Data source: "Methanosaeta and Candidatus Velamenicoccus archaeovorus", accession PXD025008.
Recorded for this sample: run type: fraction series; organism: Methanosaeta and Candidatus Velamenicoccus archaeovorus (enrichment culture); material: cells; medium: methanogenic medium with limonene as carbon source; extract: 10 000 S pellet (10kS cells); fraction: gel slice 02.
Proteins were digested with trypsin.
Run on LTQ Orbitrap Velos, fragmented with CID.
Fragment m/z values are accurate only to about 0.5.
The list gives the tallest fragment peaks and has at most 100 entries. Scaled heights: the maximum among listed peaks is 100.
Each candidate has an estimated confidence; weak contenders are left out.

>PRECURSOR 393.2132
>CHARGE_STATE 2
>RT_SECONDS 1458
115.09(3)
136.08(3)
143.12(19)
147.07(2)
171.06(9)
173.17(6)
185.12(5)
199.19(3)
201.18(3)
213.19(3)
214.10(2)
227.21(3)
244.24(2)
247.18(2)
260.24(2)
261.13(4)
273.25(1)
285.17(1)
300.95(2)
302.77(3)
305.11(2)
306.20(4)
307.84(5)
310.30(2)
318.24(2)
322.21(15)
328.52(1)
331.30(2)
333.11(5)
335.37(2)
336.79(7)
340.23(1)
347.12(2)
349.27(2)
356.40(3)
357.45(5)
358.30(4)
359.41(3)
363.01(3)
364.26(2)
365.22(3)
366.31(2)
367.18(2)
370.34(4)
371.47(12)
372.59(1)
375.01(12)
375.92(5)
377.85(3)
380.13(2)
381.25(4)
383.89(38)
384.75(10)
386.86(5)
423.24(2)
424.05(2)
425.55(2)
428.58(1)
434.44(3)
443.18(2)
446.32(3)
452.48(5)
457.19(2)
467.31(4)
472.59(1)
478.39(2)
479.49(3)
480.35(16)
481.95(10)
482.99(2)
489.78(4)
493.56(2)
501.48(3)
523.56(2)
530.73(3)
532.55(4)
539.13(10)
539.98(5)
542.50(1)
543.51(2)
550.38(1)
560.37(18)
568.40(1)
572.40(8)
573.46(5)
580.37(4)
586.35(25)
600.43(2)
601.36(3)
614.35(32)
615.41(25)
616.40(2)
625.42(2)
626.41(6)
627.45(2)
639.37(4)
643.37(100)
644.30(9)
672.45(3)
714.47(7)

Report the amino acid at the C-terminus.
Residue: lysine (K).

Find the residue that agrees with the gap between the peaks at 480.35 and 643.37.
Between the peaks lies a gap of 163.02, matching tyrosine (Y), for which the residue mass is 163.06.

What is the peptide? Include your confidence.
- AAYGYLK (very likely)

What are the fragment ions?
y1+ = 147.07 | y4+ = 480.35 | y5+ = 643.37 | y5++ = 322.21 | y6+ = 714.47 | b2+ = 143.12 | b3+ = 306.20 | b6+ = 639.37 | y5-NH3+ = 626.41 | a2+ = 115.09 | prec-H2O++ = 383.89 | Y immonium = 136.08 | y5-NH3+ M+1 = 627.45 | y5+ M+1 = 644.30

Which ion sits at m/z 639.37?
m/z 639.37 is identified as b6+, representing the first 6 residues (AAYGYL), charge 1+.

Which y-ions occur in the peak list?
y1, y4, y5 and y6.

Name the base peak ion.
The ion observed at m/z 643.37 is y5+. It represents the last 5 residues (YGYLK), charge 1+.